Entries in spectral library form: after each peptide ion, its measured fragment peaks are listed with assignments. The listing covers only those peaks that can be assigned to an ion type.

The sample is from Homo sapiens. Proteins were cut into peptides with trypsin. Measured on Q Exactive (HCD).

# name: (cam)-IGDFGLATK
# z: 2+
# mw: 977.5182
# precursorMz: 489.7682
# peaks
143.119 / 100.0 a1; 808.425 / 40.6 y8; 636.375 / 13.0 y6; 751.402 / 11.1 y7; 248.162 / 8.5 y2; 319.199 / 8.3 y3
120.082 / 7.5 immonium F; 147.113 / 7.5 y1; 129.103 / 7.0 y1-H2O; 228.136 / 3.8 b2; 790.417 / 3.4 y8-H2O; 377.147 / 2.8 GDFG internal
200.141 / 2.4 a2; 130.087 / 2.4 y1-NH3; 343.162 / 2.3 b3; 320.126 / 2.0 GDF internal
Probability: 0.85